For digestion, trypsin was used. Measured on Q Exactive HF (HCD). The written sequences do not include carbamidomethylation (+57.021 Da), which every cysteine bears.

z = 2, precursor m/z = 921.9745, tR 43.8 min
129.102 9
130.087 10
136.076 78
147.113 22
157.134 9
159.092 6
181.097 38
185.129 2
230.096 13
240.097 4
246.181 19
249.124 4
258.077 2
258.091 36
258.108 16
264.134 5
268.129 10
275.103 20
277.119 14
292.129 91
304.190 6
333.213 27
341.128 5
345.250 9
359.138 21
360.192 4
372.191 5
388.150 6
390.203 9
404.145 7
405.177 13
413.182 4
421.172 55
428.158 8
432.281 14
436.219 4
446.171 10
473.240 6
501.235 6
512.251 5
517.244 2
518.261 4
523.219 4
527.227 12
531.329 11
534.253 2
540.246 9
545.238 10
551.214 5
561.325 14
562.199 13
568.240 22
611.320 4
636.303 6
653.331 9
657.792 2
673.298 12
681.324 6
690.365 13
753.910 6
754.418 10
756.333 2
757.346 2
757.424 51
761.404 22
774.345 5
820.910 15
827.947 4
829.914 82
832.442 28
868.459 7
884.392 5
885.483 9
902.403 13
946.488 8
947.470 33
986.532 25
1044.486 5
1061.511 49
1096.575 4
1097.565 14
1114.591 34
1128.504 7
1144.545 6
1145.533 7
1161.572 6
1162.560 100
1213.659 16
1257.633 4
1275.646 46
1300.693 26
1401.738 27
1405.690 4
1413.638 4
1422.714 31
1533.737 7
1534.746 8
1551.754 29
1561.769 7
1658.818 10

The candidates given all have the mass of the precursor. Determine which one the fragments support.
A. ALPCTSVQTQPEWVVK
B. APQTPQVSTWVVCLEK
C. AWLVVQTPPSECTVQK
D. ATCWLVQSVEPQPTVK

A, sequence ALPCTSVQTQPEWVVK.

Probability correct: 0.99
Fragment matches: y1-H2O (129.10); y1-NH3 (130.09); y1 (147.11); a2 (157.13); imm. W (159.09); b2 (185.13); y2 (246.18); PCT-H2O internal (341.13); y3 (345.25); PCT internal (359.14); PEW internal (413.18); PCTS internal (446.17); PEWV internal (512.25); y4 (531.33); PCTSV internal (545.24); PEWVV internal (611.32); PCTSVQ internal (673.30); y6 (757.42); y14-H2O++ (820.91); y14++ (829.91); y7-NH3 (868.46); y7 (885.48); y8 (986.53); y9-H2O (1096.58); y9-NH3 (1097.57); y9 (1114.59); y10 (1213.66); y11 (1300.69); y12 (1401.74); y13 (1561.77); y14 (1658.82)